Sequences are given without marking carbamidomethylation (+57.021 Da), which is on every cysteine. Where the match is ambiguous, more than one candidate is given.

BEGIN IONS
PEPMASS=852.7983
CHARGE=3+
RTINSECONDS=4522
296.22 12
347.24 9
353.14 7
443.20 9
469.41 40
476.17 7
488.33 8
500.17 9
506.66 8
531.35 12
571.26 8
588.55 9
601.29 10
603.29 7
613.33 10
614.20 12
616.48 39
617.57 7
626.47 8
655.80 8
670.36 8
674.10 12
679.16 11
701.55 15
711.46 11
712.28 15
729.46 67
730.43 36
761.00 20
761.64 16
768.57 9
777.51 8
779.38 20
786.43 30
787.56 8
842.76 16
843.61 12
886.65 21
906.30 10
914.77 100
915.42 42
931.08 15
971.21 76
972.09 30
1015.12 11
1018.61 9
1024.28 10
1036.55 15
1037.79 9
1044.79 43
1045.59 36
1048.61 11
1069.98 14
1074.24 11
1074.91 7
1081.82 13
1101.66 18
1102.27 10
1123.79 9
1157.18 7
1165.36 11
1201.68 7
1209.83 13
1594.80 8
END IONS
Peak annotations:
| m/z | ion |
|---|---|
| 347.24 | y3+ |
| 469.41 | b5+ |
| 476.17 | y4+ |
| 613.33 | y5+ |
| 616.48 | b6+ |
| 617.57 | b6+ isotope |
| 655.80 | y12++ |
| 701.55 | a7+ |
| 711.46 | b7-H2O+ |
| 712.28 | y13++ or b7-NH3+ |
| 729.46 | b7+ |
| 730.43 | b7+ isotope |
| 761.00 | y14++ |
| 768.57 | b8-H2O+ |
| 777.51 | y21+++ |
| 786.43 | b8+ |
| 787.56 | b8+ isotope |
| 842.76 | y15++ |
| 914.77 | y17++ |
| 971.21 | y18++ |
| 1018.61 | b10-H2O+ |
| 1036.55 | b10+ |
| 1044.79 | y19++ |
| 1165.36 | y21++ |
| 1209.83 | y11+ |
Best candidate: AGVQLFLGSYPITPASDILHELSK
How sure: high, 99%
Precursor error: +3.7 ppm; Share of listed intensity explained: 56%; Bonds covered: 12 of 23; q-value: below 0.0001; Order not fixed by the main ion series: A1-V3, Q4-L5, P11-I12, P14-L19, L22-K24

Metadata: Origin (species): Cutibacterium granulosum DSM 20700. The protease here was trypsin. Spectra were acquired by CID fragmentation; the instrument was Orbitrap Fusion Lumos. Low-resolution MS/MS; allow 0.5 m/z on fragment masses.